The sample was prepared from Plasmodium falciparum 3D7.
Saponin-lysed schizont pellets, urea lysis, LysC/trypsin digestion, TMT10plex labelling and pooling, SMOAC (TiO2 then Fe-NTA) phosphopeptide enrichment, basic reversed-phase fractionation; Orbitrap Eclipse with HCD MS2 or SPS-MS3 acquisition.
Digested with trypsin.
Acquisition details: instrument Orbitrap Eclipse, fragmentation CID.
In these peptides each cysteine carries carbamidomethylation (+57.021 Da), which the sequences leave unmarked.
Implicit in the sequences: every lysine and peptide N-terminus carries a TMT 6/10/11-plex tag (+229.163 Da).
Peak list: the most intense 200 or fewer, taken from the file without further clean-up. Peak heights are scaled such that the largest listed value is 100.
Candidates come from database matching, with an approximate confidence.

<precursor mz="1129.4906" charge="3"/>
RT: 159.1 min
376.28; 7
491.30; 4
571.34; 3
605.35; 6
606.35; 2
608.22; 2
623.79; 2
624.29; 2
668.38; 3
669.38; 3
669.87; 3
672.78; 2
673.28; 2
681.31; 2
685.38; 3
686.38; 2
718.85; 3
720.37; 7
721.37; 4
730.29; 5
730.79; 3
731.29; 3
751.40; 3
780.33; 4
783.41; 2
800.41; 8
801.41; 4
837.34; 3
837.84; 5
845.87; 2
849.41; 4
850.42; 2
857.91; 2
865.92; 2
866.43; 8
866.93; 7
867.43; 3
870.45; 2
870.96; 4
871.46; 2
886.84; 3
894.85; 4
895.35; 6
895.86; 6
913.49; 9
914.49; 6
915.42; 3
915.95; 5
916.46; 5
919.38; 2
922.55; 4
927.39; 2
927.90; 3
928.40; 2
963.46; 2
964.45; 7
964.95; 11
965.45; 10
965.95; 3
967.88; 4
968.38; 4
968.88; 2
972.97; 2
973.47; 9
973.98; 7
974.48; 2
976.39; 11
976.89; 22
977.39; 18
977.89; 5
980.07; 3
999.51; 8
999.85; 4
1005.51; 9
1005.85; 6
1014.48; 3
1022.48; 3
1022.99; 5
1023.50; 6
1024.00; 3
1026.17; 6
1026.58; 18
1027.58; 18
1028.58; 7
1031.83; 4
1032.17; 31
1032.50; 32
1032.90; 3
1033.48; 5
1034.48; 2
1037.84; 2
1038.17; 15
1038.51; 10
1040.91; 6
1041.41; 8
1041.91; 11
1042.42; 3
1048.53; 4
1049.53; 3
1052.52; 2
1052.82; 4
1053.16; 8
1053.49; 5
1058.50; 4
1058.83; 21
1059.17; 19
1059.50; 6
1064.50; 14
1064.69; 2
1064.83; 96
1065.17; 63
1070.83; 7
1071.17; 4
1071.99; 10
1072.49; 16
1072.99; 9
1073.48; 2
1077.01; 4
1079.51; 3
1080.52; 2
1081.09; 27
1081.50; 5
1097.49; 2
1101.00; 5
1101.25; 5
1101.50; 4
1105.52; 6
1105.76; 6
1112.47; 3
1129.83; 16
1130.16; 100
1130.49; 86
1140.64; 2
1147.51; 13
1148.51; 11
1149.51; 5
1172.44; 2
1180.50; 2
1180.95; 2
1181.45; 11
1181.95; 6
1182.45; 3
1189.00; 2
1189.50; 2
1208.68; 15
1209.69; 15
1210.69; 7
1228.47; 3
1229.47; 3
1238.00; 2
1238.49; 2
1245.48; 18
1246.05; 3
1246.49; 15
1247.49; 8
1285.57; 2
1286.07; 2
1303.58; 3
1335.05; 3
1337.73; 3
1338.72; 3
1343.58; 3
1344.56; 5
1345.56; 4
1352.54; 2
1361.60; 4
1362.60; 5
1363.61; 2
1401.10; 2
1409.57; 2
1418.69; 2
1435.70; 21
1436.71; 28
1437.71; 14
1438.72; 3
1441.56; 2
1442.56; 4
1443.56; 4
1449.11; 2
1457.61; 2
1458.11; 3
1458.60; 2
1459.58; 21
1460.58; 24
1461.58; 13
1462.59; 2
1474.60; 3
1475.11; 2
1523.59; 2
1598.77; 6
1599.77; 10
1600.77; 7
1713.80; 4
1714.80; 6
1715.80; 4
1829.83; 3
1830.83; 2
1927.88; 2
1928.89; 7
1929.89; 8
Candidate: NNLNDLLS[Phospho]LEYDDVDVDS[Phospho]NEDNDK (prob. 0.99)
PTMs: phosphorylation on S8 and phosphorylation on S18
Molecular formula: C129[13C]8H216N32[15N]2O61P2
Precursor mass error: -0.9 ppm
Share of listed intensity explained: 37%
Cleavages seen: 18 of 23
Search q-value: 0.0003
Species: Plasmodium falciparum
Neutral mass: 3385.450 Da
Marked peaks: 1436.71 b10 13C, 1460.58 y10 13C, 976.89 y14++ 13C, 1459.58 y10, 1435.70 b10, 1245.48 y8, 977.39 y14++ 13C2, 1026.58 b7, 1027.58 b7 13C, 1246.49 y8 13C, 1208.68 b9-H3PO4, 1209.69 b9-H3PO4 13C, 1437.71 b10 13C2, 1461.58 y10 13C2, 1147.51 y8-H3PO4, 1148.51 y8-H3PO4 13C, 1041.91 y15++ 13C2, 976.39 y14++, 1599.77 b11 13C, 913.49 b6, 800.41 b5, 1041.41 y15++ 13C, 1247.49 y8 13C2, 1028.58 b7 13C2, 1210.69 b9-H3PO4 13C2, 720.37 y4, 1600.77 b11 13C2, 376.28 y1, 914.49 b6 13C, 1598.77 b11, 1714.80 b12 13C, 605.35 y3, 895.35 y13++ 13C, 895.86 y13++ 13C2, 1040.91 y15++, 730.29 y10++, 837.84 y12++ 13C, 1149.51 y8-H3PO4 13C2, 977.89 y14++ 13C3, 1362.60 y10-H3PO4 13C, 1344.56 y9, 1361.60 y10-H3PO4, 1442.56 y10-NH3, 1715.80 b12 13C2, 849.41 y5, 801.41 b5 13C, 894.85 y13++, 1713.80 b12, 491.30 y2, 1345.56 y9 13C, 721.37 y4 13C, 1443.56 y10-NH3 13C, 730.79 y10++ 13C, 1438.72 b10 13C3, 1228.47 y8-NH3, 1042.42 y15++ 13C3, 837.34 y12++, 1229.47 y8-NH3 13C, 685.38 b4, 1337.73 b10-H3PO4, 731.29 y10++ 13C2, 571.34 b3, 1338.72 b10-H3PO4 13C, 927.90 y14-H3PO4++ 13C, 1180.95 y17++, 681.31 y10-H3PO4++, 606.35 y3 13C, 686.38 b4 13C, 850.42 y5 13C, 1927.88 b14, 927.39 y14-H3PO4++, 672.78 y9++, 963.46 y6, 623.79 y9-H3PO4++, 673.28 y9++ 13C, 1172.44 y17-NH3++, 928.40 y14-H3PO4++ 13C2, 1363.61 y10-H3PO4 13C2, 624.29 y9-H3PO4++ 13C, 845.87 y13-H3PO4++, 1462.59 y10 13C3, 1441.56 y10-H2O